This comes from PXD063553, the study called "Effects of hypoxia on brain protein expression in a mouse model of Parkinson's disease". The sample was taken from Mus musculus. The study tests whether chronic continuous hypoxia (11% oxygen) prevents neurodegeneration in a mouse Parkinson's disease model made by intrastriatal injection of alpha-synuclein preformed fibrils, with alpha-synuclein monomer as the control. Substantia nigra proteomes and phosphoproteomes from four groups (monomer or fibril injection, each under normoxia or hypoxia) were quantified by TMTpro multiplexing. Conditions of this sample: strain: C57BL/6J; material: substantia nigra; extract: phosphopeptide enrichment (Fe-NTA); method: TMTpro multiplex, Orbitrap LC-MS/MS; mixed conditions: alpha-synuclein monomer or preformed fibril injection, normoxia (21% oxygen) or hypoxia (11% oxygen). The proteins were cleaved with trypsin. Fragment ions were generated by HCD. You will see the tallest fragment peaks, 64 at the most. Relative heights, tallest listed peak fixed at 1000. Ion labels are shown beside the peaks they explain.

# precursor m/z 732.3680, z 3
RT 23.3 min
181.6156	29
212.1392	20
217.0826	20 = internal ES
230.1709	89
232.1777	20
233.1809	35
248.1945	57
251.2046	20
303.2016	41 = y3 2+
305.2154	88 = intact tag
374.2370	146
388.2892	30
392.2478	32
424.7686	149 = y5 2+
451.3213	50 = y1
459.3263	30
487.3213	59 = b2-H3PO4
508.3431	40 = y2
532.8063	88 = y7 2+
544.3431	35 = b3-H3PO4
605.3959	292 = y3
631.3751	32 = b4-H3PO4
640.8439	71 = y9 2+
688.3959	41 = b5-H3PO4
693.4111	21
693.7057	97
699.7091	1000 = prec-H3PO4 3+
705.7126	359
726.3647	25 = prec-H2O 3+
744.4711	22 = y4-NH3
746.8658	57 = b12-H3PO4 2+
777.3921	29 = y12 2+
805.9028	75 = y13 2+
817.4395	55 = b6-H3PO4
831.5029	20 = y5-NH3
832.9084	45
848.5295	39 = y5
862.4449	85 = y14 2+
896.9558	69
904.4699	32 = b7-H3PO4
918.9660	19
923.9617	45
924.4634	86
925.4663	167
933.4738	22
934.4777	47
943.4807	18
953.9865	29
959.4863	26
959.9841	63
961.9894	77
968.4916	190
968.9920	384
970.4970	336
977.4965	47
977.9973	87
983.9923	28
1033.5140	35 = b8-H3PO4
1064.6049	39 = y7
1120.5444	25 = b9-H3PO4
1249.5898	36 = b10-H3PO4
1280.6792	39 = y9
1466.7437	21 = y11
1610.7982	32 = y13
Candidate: (tmtpro)-S(ph)LGSGESESESRPGK(tmtpro)
How sure: secure
Monoisotopic mass: 2194.0764 Da | Source protein: Regulator of G-protein signaling 14 (Rgs14, P97492) | Protein's organism: Mus musculus | Measured neutral mass: 2194.082 Da